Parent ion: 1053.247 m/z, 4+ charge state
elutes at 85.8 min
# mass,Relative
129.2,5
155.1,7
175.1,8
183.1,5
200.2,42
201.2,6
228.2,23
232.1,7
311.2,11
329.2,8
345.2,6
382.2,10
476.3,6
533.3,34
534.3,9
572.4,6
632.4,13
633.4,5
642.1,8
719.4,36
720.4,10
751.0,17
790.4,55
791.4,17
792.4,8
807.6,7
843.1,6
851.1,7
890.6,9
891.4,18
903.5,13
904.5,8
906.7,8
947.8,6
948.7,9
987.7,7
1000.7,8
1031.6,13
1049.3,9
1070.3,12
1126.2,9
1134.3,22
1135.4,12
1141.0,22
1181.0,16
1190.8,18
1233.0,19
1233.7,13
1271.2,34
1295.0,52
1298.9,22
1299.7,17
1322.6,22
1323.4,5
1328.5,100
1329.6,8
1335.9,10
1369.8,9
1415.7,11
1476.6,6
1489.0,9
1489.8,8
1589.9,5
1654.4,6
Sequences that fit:
  NLTAN[Deamidated]GVASREEEEISELQEDDRDQFSDQLASVGMLGR, probability 45%
  NLTANGVASREEEEISELQEDDRDQFSDQLASVGMLGR via the M+1 peak, probability 25%
  NLTANGVASREEEEISELQ[Deamidated]EDDRDQFSDQLASVGMLGR, probability 5%
Neutral mass: 4208.959 Da
Assigned peaks, taking the likeliest candidate: 1328.5 is y36³⁺; 790.4 is y8; 1295.0 is y35³⁺; 200.2 is a2; 719.4 is y7; 1271.2 is y34³⁺; 533.3 is y5; 228.2 is b2; 1134.3 is y20²⁺; 1298.9 is y23²⁺; 1141.0 is b30³⁺; 1233.0 is y33³⁺; 1190.8 is y21²⁺; 791.4 is y8 iso1; 903.5 is y9; 632.4 is y6; 1031.6 is y10; 1233.7 is y12; 1070.3 is y19²⁺; 1415.7 is b25²⁺; 311.2 is b3-H2O; 720.4 is y7 iso1; 382.2 is b4-H2O; 1489.0 is b26²⁺; 890.6 is y16²⁺; 534.3 is y5 iso1; 904.5 is y9 iso1; 175.1 is y1; 329.2 is b3; 232.1 is y2; 476.3 is y4; 345.2 is y3; 572.4 is b6; 1654.4 is b29²⁺; 633.4 is y6 iso1

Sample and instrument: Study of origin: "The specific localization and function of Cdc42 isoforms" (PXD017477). Species sampled: Homo sapiens. The study asks whether the two splice isoforms of CDC42, the ubiquitous (CDC42u) and the brain isoform (CDC42b), bind different partners. GFP-tagged constitutively active forms of each isoform, and a GFP-only control, were expressed in HEK cells and pulled down with GFP-Trap beads. Co-precipitated proteins were identified by LC-MS/MS with 4 replicates per condition. Sample conditions: strain: HEK; material: cell lysate; extract: GFP-Trap immunoprecipitation, on-bead trypsin/LysC digest; time: 2 days after transfection. Protein digestion was performed with trypsin. For these measurements the instrument was Orbitrap Fusion and fragmentation was done by HCD. Expect fragment mass errors of up to 0.5 m/z.